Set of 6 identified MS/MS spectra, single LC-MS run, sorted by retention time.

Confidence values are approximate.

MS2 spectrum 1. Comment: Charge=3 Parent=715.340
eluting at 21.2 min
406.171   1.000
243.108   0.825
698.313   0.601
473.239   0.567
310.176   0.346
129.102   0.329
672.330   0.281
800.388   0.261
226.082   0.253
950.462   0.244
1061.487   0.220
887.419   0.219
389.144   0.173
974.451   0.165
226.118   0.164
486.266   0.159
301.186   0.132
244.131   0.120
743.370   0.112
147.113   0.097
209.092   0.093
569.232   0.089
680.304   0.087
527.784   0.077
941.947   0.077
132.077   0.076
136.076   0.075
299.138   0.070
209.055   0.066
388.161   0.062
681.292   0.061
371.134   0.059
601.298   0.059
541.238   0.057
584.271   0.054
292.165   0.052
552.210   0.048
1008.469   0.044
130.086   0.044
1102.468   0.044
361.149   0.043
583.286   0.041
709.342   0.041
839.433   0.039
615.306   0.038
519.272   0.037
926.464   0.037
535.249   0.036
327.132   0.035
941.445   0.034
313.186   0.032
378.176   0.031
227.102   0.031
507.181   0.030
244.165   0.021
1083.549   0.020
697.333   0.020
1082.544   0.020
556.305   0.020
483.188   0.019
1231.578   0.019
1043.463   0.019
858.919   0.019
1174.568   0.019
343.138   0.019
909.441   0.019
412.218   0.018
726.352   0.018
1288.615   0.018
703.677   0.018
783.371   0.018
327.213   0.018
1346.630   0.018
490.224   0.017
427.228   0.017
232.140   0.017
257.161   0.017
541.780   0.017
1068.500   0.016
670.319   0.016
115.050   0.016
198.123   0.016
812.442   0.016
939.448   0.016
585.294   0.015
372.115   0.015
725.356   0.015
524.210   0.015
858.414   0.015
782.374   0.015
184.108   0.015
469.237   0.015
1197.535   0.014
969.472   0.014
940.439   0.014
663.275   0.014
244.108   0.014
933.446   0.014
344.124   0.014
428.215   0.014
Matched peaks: 243.108 internal-QGG; 129.102 y(1)-18; 672.330 y(7); 800.388 y(9); 1061.487 y(12); 887.419 y(10); 974.451 y(11); 226.118 b(2)-18; 486.266 y(5); 301.186 y(3); 244.131 b(2); 743.370 y(8); 147.113 y(1); 941.947 b(21)-18^2+ iso1; 130.086 y(1)-17; 709.342 precursor-17^3+; 615.306 y(6); 941.445 b(21)-18^2+; 313.186 a(3); 227.102 b(2)-17; 244.165 y(2); 1083.549 b(11) iso1; 1082.544 b(11); 556.305 b(5); 1231.578 y(14); 1043.463 y(12)-18; 858.919 y(19)^2+ iso1; 1174.568 y(13); 412.218 y(4)-17; 726.352 y(8)-17; 1288.615 y(15); 783.371 y(9)-17; 427.228 internal-PSKN; 541.780 b(11)^2+; 585.294 b(12)^2+; 725.356 y(8)-18; 858.414 y(19)^2+; 782.374 y(9)-18; 469.237 y(5)-17; 969.472 b(10); 428.215 b(4)
Top hit: KDPSKNQGGGLSSSGAGEGQGPK selected as M+1
Assignment confidence: probable

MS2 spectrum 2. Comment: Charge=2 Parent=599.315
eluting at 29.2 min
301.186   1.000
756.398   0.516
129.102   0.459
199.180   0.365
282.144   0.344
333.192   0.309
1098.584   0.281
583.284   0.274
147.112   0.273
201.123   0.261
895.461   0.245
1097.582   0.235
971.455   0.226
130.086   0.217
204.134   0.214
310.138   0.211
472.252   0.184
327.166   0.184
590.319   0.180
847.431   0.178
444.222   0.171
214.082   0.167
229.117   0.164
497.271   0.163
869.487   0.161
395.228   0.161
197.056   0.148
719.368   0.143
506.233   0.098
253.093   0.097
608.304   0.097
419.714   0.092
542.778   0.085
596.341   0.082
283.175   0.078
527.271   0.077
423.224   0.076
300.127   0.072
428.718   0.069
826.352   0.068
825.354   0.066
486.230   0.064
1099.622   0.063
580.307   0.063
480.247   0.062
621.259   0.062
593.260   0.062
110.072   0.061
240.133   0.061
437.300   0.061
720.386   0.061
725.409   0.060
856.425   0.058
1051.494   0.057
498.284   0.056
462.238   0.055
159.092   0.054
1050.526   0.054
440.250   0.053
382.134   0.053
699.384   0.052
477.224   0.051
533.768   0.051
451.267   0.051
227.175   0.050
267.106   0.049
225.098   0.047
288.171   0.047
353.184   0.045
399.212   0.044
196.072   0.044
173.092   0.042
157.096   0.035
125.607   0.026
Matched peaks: 301.186 y(3); 756.398 y(8); 129.102 y(1)-18; 1098.584 y(11) iso1; 583.284 y(6)-17; 147.112 y(1); 1097.582 y(11); 130.086 y(1)-17; 204.134 y(2); 472.252 y(5); 869.487 y(9); 283.175 y(3)-18; 300.127 internal-QGN; 580.307 b(6)-18; 699.384 y(7)
Top hit: [Carbamyl]-GDIIGVQGNPGK
Assignment confidence: confident

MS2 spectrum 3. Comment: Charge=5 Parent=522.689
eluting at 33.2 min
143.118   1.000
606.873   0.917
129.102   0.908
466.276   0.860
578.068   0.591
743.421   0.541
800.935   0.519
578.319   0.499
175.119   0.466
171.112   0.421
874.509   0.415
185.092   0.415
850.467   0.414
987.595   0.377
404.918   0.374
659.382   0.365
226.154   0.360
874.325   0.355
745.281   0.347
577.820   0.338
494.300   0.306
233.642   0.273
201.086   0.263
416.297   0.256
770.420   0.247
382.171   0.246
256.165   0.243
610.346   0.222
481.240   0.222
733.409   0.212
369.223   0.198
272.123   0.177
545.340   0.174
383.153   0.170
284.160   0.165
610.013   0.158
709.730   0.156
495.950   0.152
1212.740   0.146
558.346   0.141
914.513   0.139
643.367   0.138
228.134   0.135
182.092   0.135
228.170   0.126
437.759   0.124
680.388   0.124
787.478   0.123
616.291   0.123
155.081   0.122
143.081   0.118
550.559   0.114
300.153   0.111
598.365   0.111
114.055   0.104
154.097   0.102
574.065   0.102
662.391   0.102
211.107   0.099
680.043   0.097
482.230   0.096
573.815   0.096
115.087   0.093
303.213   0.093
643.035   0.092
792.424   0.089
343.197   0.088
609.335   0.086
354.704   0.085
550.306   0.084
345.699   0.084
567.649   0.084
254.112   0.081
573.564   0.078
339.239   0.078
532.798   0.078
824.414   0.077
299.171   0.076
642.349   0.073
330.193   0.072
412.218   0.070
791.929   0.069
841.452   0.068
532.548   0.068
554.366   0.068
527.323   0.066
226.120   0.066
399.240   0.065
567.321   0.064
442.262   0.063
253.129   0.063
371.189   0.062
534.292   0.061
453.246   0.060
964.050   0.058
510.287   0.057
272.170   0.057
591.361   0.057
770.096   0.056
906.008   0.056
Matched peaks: 143.118 internal-AV-28; 606.873 y(10)^2+; 743.421 y(13)^2+; 800.935 y(14)^2+; 175.119 y(1); 171.112 internal-AV; 874.509 y(7); 185.092 b(2); 850.467 y(15)^2+; 987.595 y(8); 404.918 y(10)^3+; 659.382 y(5); 226.154 internal-PK; 494.300 y(8)^2+; 201.086 internal-AE; 416.297 y(3); 256.165 a(3); 610.346 y(16)^3+ iso1; 733.409 y(20)^3+; 272.123 internal-AAE; 545.340 y(4); 284.160 b(3); 610.013 y(16)^3+; 709.730 y(19)^3+; 495.950 y(13)^3+; 1212.740 y(10); 558.346 y(9)^2+; 914.513 y(16)^2+; 643.367 y(17)^3+ iso1; 228.134 internal-VQ; 228.170 internal-VK; 437.759 y(7)^2+; 787.478 y(6); 143.081 internal-AA; 300.153 internal-AEV; 598.365 y(10)-17^2+; 114.055 b(1); 662.391 y(11)-18^2+; 115.087 internal-AA-28; 303.213 y(2); 643.035 y(17)^3+; 792.424 y(14)-17^2+; 343.197 internal-KVD; 254.112 internal-AAE-18; 339.239 internal-PKL; 299.171 internal-AVQ; 642.349 y(5)-17; 330.193 y(5)^2+; 412.218 b(4); 791.929 y(14)-18^2+; 554.366 internal-PKLSK; 527.323 y(4)-18; 442.262 internal-VKVD; 371.189 internal-AAEV; 534.292 y(14)^3+; 964.050 y(17)^2+; 906.008 y(16)-17^2+
Top hit: [Acetyl]-AAVQAAEVKVDGSEPKLSKNELKR
Assignment confidence: confident

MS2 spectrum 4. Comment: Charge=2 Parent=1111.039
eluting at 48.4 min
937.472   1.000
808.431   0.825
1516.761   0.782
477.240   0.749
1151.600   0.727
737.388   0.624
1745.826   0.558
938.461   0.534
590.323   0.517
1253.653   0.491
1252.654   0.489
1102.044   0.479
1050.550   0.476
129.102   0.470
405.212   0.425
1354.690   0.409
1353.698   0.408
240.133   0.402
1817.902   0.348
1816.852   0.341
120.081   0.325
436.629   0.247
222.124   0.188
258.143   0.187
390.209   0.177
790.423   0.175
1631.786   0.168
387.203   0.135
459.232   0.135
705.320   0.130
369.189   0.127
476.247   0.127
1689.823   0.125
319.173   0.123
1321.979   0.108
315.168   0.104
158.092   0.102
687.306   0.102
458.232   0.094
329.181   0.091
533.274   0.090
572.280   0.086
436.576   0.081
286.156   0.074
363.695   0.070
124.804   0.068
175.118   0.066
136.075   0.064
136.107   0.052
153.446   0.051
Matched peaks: 937.472 y(9); 808.431 y(8); 1516.761 y(14); 477.240 y(5); 1151.600 y(11); 737.388 y(7); 1745.826 y(17); 590.323 y(6); 1253.653 y(12) iso1; 1252.654 y(12); 1102.044 precursor-18^2+; 1050.550 y(10); 405.212 b(3); 1354.690 y(13) iso1; 1353.698 y(13); 240.133 b(2)-18; 1816.852 y(18); 120.081 Imm-F; 258.143 b(2); 390.209 y(4); 790.423 y(8)-18; 387.203 b(3)-18; 705.320 b(7); 476.247 b(4); 319.173 y(3); 158.092 y(1)-17; 687.306 b(7)-18; 458.232 b(4)-18; 533.274 b(5); 572.280 b(6)-18; 175.118 y(1); 136.075 Imm-Y
Top hit: EKFAGGDYTTTIEAFISASGR
Assignment confidence: confident

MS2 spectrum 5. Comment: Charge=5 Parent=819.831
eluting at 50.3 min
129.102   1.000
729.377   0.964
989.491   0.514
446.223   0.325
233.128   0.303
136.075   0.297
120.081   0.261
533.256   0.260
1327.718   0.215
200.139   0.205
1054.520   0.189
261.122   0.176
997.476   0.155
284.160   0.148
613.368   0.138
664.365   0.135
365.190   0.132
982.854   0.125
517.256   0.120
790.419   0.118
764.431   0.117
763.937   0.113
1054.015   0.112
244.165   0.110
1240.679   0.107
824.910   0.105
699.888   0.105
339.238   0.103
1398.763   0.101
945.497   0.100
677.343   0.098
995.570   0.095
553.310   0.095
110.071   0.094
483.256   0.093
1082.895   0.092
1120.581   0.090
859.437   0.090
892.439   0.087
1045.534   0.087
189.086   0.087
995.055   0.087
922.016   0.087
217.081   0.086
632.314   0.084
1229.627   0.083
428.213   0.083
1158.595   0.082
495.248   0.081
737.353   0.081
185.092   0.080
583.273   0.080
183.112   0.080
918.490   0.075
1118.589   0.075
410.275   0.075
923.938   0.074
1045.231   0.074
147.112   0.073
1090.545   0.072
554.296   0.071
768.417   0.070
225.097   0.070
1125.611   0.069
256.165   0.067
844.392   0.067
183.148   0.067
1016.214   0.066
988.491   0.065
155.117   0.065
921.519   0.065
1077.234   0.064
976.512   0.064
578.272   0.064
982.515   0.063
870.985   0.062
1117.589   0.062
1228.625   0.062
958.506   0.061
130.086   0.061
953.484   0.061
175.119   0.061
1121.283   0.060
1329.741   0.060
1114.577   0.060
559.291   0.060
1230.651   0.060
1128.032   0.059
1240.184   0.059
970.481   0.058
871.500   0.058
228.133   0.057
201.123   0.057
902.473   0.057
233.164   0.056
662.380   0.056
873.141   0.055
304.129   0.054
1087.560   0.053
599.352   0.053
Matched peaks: 129.102 y(1)-18; 729.377 y(7); 989.491 y(9); 446.223 y(4); 233.128 internal-PY-28; 136.075 Imm-Y; 120.081 Imm-F; 533.256 y(5); 1327.718 y(12); 200.139 b(2); 1054.520 b(19)^2+ iso1; 261.122 internal-PY; 997.476 b(18)^2+; 284.160 internal-PVS; 664.365 y(12)^2+; 365.190 y(7)^2+; 982.854 y(26)^3+ iso1; 517.256 b(10)-18^2+; 763.937 y(14)^2+; 1054.015 b(19)^2+; 1240.679 y(22)^2+ iso1; 699.888 y(13)^2+; 339.238 internal-PLK; 1398.763 y(13); 110.071 Imm-H; 892.439 y(8); 189.086 internal-SE-28; 995.055 y(18)^2+; 922.016 y(17)^2+ iso1; 217.081 internal-SE; 632.314 y(6); 428.213 y(4)-18; 495.248 y(9)^2+; 737.353 b(7); 185.092 internal-SP; 583.273 internal-PVSPSD; 183.112 b(2)-17; 1118.589 y(10) iso1; 410.275 internal-IKAP; 923.938 b(17)^2+; 147.112 y(1); 225.097 internal-SH; 921.519 y(17)^2+; 982.515 y(26)^3+; 870.985 y(16)^2+; 1117.589 y(10); 130.086 y(1)-17; 559.291 y(10)^2+; 1230.651 y(11); 1240.184 y(22)^2+; 228.133 internal-LN; 599.352 internal-PLKPY
Top hit: AKSEGTYLNSVIESHTEFIFTTIKAPLKPYPVSPSDK
Assignment confidence: confident

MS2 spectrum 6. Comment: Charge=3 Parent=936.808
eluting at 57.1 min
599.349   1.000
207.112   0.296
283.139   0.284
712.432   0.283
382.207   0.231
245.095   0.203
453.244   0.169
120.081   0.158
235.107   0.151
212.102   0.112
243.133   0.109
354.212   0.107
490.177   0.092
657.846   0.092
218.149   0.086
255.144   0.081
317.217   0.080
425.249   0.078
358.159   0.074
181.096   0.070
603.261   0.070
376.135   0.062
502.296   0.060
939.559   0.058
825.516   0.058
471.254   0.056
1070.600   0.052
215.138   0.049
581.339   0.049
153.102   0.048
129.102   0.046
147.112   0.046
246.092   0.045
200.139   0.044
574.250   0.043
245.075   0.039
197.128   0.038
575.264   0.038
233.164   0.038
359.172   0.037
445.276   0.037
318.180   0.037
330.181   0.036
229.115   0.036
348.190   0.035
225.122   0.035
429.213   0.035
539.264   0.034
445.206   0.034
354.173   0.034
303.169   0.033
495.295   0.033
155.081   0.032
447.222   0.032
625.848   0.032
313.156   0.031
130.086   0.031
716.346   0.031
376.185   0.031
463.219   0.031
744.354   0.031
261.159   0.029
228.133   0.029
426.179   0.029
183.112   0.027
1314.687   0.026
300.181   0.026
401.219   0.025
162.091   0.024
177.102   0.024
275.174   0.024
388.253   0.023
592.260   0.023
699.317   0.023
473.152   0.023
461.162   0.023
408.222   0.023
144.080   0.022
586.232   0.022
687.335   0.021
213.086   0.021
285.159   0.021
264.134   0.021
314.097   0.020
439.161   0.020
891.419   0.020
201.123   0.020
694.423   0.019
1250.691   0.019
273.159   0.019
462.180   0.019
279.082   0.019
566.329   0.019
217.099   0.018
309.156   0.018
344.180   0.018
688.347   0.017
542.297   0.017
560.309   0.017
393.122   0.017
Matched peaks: 599.349 y(7); 207.112 a(2); 283.139 internal-PGGA; 712.432 y(8); 382.207 internal-PGGAV; 245.095 internal-PM[Oxidation]; 453.244 internal-PGGAVA; 120.081 Imm-F; 235.107 b(2); 212.102 internal-PGG; 243.133 internal-EL; 490.177 internal-PM[Oxidation]MN; 657.846 y(13)^2+; 218.149 y(2); 317.217 y(3); 358.159 internal-LDE; 603.261 internal-PM[Oxidation]MNI; 376.135 internal-PM[Oxidation]M; 502.296 y(6); 939.559 y(10); 825.516 y(9); 1070.600 y(11); 215.138 internal-EL-28; 129.102 y(1)-18; 147.112 y(1); 246.092 internal-MN; 200.139 y(2)-18; 574.250 b(5)-18; 245.075 internal-DE; 233.164 internal-FL-28; 359.172 internal-MNI; 445.276 y(5); 318.180 internal-LGF; 330.181 b(3)-18; 229.115 internal-LD; 348.190 b(3); 225.122 internal-EL-18; 445.206 b(4)-18; 155.081 internal-PG; 447.222 internal-ELGF; 625.848 y(13)-64^2+; 130.086 y(1)-17; 716.346 internal-PM[Oxidation]MNII; 376.185 internal-FLD; 463.219 b(4); 744.354 b(7)-18; 261.159 internal-FL; 228.133 internal-NI; 1314.687 y(13); 300.181 y(7)^2+; 388.253 y(4); 592.260 b(5); 687.335 b(6)-18; 891.419 b(8)-18; 201.123 y(2)-17; 1250.691 y(13)-64; 279.082 internal-M[Oxidation]M; 217.099 b(2)-18; 344.180 internal-IET; 393.122 internal-M[Oxidation]MN
Top hit: SFLDELGFLEIETPM[Oxidation]MNIIPGGAVAK
Assignment confidence: probable

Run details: In terms of species, the sample is from Homo sapiens. Proteins were subjected to digestion with trypsin. Fragmentation type: HCD.